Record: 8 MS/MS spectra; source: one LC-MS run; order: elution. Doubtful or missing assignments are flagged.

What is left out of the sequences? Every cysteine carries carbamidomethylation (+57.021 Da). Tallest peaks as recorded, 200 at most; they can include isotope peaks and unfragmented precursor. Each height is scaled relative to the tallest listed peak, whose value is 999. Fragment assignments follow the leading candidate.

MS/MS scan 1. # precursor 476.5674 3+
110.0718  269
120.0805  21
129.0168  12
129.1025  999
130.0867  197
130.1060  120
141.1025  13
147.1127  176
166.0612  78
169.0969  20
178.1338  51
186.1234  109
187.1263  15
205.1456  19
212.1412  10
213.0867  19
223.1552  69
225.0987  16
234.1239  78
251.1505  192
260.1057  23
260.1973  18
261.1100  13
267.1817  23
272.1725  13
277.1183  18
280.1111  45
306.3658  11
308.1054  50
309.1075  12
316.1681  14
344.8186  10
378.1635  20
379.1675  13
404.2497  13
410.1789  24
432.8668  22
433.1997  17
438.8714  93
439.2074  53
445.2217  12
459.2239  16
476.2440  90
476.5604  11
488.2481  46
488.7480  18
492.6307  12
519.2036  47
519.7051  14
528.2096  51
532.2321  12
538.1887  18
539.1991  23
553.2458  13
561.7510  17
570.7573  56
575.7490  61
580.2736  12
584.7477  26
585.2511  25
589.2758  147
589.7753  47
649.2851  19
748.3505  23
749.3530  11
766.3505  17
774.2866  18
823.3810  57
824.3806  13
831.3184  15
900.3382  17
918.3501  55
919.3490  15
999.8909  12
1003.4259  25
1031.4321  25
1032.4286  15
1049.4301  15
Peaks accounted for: 147.1127 y1+ +K, 260.1973 y2+ +L, 404.2497 y4+ +GS, 488.2481 y9++, 589.2758 y11++ +SD, 438.8714 y12+++ +H, 251.1505 b2+ +LH, 584.7477 b11++, 129.1025 y1-H2O+, 130.0867 y1-NH3+, 580.2736 y11-H2O++, 649.2851 y12-NH3++, 532.2321 b10-H2O++, 575.7490 b11-H2O++, 223.1552 a2+, 110.0718 H immonium, 130.1060 y1-H2O+ M+1, 439.2074 y12+++ M+1, 488.7480 y9++ M+1, 585.2511 b11++ M+1, 589.7753 y11++ M+1
Match: LHSDQDRGDGSLK (90%)
Mods: none
Precursor error: +0.2 ppm
Order not shown by the fragments: S3-D4, Q5-D9, G10-S11

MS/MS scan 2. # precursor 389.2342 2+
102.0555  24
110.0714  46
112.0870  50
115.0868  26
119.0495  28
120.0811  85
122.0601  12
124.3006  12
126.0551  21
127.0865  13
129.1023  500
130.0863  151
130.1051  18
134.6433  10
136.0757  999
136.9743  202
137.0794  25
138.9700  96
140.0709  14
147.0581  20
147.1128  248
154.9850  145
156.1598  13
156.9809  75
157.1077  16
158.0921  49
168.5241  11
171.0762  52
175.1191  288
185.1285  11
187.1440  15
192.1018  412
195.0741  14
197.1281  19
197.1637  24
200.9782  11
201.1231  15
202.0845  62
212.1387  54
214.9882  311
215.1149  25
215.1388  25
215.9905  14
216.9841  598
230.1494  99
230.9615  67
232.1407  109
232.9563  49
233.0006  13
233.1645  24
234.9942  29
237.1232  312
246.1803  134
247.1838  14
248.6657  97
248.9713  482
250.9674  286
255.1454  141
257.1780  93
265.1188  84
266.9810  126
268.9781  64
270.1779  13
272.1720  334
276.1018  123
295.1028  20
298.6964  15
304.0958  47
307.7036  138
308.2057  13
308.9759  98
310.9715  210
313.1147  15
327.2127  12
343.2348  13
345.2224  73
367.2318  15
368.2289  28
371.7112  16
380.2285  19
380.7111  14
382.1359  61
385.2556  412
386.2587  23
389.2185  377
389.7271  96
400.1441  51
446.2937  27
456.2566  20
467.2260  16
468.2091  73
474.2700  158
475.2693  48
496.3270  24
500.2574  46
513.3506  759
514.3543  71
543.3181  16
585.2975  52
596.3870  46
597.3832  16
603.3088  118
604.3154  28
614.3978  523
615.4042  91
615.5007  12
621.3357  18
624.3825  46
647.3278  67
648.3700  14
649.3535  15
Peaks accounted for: none made
Match: no confident match

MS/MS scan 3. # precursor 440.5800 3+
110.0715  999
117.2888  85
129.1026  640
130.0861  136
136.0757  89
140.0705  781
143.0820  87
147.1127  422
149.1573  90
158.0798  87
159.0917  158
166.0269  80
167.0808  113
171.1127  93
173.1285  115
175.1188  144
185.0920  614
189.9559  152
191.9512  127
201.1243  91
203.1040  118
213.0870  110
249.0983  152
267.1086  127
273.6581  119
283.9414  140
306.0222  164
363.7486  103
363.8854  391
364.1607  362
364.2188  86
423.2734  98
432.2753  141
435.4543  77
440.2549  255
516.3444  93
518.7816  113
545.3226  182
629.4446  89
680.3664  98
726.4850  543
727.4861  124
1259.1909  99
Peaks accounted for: 147.1127 y1+ +K, 516.3444 y4+ +KQI, 726.4850 y6+ +PL, 363.7486 y6++, 432.2753 y7++ +H, 545.3226 y9++ +PE, 363.8854 y9+++, 129.1026 y1-H2O+, 130.0861 y1-NH3+, 213.0870 b2-H2O+, 203.1040 a2+, 364.1607 int. PEH, 110.0715 H immonium, 364.2188 y9+++ M+1, 727.4861 y6+ M+1
Match: ETPEHPLKQIK (90%)
Mods: none
Precursor error: -4.8 ppm
Order not shown by the fragments: E1-T2, P3-E4, P6-L7, K8-I10

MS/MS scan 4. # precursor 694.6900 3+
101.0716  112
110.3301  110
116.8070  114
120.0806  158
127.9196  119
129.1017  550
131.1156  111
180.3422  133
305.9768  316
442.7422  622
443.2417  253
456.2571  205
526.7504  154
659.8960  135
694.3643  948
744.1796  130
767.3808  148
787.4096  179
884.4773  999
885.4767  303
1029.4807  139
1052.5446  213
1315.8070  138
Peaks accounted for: none made
Match: not identified

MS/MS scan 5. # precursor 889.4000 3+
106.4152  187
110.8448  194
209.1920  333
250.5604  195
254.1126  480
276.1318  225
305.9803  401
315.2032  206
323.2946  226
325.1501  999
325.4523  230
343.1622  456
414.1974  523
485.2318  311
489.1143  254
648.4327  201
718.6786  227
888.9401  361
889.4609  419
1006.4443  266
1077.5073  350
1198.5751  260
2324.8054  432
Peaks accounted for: none made
Match: no confident match

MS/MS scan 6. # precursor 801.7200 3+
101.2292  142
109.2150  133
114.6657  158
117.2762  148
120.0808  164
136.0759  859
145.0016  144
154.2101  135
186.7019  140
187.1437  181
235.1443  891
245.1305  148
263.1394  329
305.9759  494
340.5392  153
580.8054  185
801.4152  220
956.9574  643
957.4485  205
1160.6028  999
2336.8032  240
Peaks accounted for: 1160.6028 y10+, 580.8054 y10++, 956.9574 y16++, 263.1394 b2+ +VY, 245.1305 b2-H2O+, 235.1443 a2+, 120.0808 F immonium, 136.0759 Y immonium
Match: VYIDPFTYEDPNEAVREFAK (60%)

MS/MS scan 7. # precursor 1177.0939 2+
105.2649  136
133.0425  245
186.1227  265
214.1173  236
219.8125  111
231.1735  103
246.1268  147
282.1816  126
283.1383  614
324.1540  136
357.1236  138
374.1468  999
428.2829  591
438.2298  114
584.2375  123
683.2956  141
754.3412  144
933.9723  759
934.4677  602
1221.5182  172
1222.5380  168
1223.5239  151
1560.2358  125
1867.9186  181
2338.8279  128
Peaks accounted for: 428.2829 y4+, 933.9723 y17++, 214.1173 b2+ +NV, 374.1468 b3+ +C, 357.1236 b3-NH3+, 1222.5380 b11-H2O+, 1223.5239 b11-NH3+, 186.1227 a2+, 282.1816 int. PAL, 324.1540 int. PPE, 584.2375 int. PPEME, 133.0425 C(cam) immonium, 934.4677 y17++ M+1
Match: NVCLPPEMEVALTEDQVPALK (60%)

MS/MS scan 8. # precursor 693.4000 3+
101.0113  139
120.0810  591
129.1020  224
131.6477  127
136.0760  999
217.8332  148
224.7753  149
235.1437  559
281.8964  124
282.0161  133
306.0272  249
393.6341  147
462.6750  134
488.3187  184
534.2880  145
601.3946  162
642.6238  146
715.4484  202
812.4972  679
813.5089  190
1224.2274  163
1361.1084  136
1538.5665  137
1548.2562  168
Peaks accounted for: none made
Match: no reliable match

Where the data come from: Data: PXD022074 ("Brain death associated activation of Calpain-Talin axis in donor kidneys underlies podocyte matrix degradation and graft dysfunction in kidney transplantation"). The analysed material came from Homo sapiens. Conditions of this sample: run type: fraction series; material: kidney cortex biopsy, pooled; fraction: gel slice 07. Protein cleavage by trypsin. The experiment used Q Exactive HF as its mass spectrometer.